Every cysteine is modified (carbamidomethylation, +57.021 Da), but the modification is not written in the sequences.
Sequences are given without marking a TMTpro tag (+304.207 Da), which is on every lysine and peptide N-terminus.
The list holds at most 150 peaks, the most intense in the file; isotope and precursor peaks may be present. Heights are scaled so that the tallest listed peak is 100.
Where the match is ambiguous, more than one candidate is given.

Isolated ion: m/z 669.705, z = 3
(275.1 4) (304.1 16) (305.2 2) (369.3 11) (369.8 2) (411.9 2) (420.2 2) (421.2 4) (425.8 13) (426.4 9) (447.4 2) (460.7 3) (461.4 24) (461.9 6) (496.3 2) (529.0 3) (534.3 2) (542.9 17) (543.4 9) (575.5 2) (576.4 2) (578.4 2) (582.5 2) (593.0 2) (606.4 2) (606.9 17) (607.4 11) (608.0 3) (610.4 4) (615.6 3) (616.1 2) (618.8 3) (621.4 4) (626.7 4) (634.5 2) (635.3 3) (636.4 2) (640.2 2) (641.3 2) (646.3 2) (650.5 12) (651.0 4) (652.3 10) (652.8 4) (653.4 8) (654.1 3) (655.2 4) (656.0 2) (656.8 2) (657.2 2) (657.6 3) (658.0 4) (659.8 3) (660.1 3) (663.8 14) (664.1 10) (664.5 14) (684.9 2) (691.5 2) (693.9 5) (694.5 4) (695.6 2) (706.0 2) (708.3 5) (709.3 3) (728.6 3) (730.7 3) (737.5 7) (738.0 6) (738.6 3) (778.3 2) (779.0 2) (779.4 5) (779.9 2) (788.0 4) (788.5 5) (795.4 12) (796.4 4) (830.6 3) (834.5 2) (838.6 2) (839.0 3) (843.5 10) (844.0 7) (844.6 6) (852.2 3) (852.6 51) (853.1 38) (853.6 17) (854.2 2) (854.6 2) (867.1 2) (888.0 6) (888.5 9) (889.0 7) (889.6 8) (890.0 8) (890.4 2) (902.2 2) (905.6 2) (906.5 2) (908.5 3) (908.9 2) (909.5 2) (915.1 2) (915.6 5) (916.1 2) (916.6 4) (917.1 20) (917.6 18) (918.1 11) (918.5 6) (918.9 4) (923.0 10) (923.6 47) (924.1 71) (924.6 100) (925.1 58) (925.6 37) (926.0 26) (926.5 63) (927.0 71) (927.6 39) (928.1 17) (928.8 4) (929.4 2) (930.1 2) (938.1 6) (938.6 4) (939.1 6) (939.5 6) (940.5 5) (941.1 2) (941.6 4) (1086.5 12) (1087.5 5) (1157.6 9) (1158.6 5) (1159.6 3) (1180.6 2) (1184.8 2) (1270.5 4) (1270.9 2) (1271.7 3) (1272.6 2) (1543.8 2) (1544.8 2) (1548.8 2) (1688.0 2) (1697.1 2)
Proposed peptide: KIAYQSSSTEER
Confidence: secure
Modifications: only the fixed ones | Chemical formula: C74[13C]14H145N19[15N]4O29 | Share of listed intensity explained: 25%
Labelled peaks:
- b10++, 852.6
- y8+, 923.6
- b3++, 461.4
- b11++, 917.1
- b5++, 606.9
- b4++, 542.9
- y2+, 304.1
- prec-H2O+++, 663.8
- b2++, 425.8
- y9+, 1086.5
- b6++, 650.5
- y7+, 795.4
- b1++, 369.3
- b10-H2O++, 843.5
- y10+, 1157.6
- y9+ 13C, 1087.5
- y6+, 708.3
- y10+ 13C, 1158.6
- y7+ 13C, 796.4
- y11+, 1270.5
- y5+, 621.4
- b9++, 788.0
- y6+ 13C, 709.3

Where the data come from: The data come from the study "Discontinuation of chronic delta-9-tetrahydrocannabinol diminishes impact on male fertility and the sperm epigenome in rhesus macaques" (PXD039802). The sample is from Macaca mulatta. Adult male rhesus macaques consumed daily THC edibles with stepwise dose increases, then stopped THC; each animal served as its own control. Seminal fluid was sampled before THC, at moderate and heavy THC doses, and after discontinuation, and compared by TMT quantitative proteomics. Recorded for this sample: run type: fraction series; material: seminal fluid; mixed conditions: pre-THC, moderate THC, heavy THC and post-discontinuation samples plus pooled reference. Cleavage enzyme: trypsin. Mass spectrometer: Orbitrap Fusion. Fragments were measured at unit resolution, so match them within 0.5 m/z.